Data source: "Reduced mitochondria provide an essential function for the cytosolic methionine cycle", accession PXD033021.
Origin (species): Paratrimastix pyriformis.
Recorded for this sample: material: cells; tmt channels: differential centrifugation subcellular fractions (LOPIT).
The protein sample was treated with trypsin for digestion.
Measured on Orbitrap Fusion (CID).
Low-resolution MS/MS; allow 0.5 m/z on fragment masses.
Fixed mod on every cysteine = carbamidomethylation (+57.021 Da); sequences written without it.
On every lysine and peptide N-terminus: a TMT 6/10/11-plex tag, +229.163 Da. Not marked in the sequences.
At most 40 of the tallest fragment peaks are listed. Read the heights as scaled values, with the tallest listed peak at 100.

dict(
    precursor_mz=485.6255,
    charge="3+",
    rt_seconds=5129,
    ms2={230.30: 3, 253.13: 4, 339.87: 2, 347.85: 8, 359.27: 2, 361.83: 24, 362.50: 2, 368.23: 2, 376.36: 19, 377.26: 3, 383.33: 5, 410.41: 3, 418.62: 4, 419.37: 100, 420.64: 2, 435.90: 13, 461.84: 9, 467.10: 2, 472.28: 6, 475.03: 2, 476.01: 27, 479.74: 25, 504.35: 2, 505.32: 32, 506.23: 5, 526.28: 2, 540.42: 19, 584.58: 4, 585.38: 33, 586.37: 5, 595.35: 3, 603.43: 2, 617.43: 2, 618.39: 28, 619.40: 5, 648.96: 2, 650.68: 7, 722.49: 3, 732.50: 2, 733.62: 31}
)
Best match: Q[+0.9840]ILHDLEK, 99%
Modifications: deamidation on Q1
Chemical formula: C60[13C]8H113N13[15N]2O19
Precursor error: +0.0 ppm
Explained intensity: 85%
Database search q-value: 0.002
Organism: Paratrimastix pyriformis
Order not shown by the fragments: Q1-I2
Annotated peaks: 253.13 is y(2)(2+), 361.83 is b(4)(2+), 376.36 is y(1), 377.26 is y(1) 13C, 419.37 is b(5)(2+), 435.90 is y(5)(2+), 472.28 is b(2), 476.01 is b(6)(2+), 479.74 is p-H2O(3+), 505.32 is y(2), 506.23 is y(2) 13C, 540.42 is b(7)(2+), 585.38 is b(3), 586.37 is b(3) 13C, 618.39 is y(3), 619.40 is y(3) 13C, 722.49 is b(4), 733.62 is y(4)